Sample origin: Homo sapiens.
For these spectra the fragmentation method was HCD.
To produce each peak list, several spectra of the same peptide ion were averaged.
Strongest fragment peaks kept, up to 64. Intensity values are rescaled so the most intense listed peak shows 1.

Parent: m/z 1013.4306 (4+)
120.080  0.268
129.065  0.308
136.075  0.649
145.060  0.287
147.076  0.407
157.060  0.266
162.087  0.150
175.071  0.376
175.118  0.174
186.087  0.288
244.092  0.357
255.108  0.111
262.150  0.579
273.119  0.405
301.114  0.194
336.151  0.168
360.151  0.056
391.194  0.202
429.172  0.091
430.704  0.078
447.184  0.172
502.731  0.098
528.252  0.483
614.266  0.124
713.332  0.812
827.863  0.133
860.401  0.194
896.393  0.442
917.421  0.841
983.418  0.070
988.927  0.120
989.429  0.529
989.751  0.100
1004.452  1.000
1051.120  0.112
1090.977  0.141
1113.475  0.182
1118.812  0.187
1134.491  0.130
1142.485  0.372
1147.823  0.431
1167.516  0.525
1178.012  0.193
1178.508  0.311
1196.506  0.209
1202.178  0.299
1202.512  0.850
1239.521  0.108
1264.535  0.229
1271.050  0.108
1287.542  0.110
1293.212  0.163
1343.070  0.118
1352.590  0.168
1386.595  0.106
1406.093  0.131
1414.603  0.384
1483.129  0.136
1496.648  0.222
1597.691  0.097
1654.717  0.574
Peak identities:
* 175.12 = y1 +R
* 262.15 = y2 +S
* 391.19 = y3 +E
* 528.25 = y4 +H
* 713.33 = y6 +GQ
* 860.40 = y7 +F
* 430.70 = y7^2
* 917.42 = y8 +G
* 1004.45 = y9 +S
* 502.73 = y9^2
* 1167.52 = y10 +Y
* 1352.59 = y12 +GQ
* 1496.65 = y14 +GS
* 1597.69 = y15 +T
* 1654.72 = y16 +G
* 827.86 = y16^2
* 896.39 = y17^2 +H
* 988.93 = y19^2 +GQ
* 1090.98 = y21^2 +GF
* 1134.49 = y22^2 +S
* 1178.01 = y23^2 +S
* 1414.60 = y29^2
* 1483.13 = y30^2 +H
* 1118.81 = y34^3
* 1147.82 = y35^3 +S
* 1202.18 = y36^3 +Y
* 175.07 = b2 +SS
* 447.18 = b5 +SGQ
* 1406.09 = y29-NH3^2
* 157.06 = b2-H2O
* 244.09 = b3-H2O
* 301.11 = b4-H2O
* 429.17 = b5-H2O
* 147.08 = a2
* 145.06 = int SG
* 186.09 = int GQ
* 255.11 = int SGQ-H2O
* 273.12 = int SGQ
* 360.15 = int SSGQ
* 120.08 = imm. F
* 136.08 = imm. Y
* 1178.51 = y23^2 iso1
* 1202.51 = y36^3 iso1
Candidate sequences:
1. SSSGQYSGFGQHGSGSGQSSGFGQHGTGSGQYSGFGQHESR: confident, 99%
Modifications: none
Formula: C167H236N56O64
Bonds covered: 24 of 40